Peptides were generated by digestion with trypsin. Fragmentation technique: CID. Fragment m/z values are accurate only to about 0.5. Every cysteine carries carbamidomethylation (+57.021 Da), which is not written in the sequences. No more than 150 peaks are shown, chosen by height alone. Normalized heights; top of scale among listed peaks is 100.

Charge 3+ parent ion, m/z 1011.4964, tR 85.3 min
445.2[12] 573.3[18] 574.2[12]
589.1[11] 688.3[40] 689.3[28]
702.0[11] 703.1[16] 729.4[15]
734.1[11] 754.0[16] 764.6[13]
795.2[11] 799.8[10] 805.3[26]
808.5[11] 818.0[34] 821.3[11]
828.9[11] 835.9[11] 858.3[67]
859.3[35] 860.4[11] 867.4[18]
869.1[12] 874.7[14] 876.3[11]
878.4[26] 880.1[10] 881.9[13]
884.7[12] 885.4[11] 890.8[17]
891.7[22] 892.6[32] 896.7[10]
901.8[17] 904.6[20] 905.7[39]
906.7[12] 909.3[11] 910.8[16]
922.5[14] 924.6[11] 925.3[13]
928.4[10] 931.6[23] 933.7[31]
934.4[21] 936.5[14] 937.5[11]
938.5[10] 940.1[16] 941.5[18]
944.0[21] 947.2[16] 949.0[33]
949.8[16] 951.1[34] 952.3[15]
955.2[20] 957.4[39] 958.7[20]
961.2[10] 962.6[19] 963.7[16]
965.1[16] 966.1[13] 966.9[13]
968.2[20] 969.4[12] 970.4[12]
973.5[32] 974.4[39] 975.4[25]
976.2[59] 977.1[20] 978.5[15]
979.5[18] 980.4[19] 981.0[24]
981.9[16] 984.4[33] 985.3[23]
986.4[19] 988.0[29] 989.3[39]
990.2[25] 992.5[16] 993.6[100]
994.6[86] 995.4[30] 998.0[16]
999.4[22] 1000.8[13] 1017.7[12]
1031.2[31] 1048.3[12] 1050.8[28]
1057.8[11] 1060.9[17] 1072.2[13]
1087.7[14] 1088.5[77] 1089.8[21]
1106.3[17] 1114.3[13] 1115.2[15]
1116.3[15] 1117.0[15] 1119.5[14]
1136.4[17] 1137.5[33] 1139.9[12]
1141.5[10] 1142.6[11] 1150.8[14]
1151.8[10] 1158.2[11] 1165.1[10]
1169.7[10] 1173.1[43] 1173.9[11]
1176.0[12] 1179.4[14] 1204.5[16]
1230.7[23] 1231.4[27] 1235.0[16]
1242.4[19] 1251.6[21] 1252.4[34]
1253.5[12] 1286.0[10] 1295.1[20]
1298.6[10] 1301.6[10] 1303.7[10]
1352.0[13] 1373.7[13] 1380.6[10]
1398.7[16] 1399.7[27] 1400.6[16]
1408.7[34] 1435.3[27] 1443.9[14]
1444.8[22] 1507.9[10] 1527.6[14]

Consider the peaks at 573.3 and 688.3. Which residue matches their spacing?
Taking the difference yields 115.0, in agreement with aspartate (D), residue mass 115.0.

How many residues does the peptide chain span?
It contains 27 residues.

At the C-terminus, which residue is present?
The residue is lysine (K).

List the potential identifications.
GFDPFGLAKPAEYLQFDYDGLDQNLAK [almost certain]

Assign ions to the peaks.
445.2 → y4+
573.3 → y5+
688.3 → y6+
754.0 → b14++
805.3 → b8+
818.0 → b15++
858.3 → y8+
859.3 → y8+ iso1
891.7 → b16++
933.7 → b9+
949.0 → b17++
973.5 → y9+
1050.8 → y18++
1173.1 → b21++
1230.7 → b12+ or b22++
1251.6 → y11+
1398.7 → y12+
1443.9 → b26++

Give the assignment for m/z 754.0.
At m/z 754.0: b14++, corresponding to the first 14 residues (GFDPFGLAKPAEYL), charge 2+.

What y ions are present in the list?
y4, y5, y6, y8, y9, y11, y12 and y18.

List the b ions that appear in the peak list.
b8, b9, b14, b15, b16, b17, b21 and b26.

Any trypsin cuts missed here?
None present.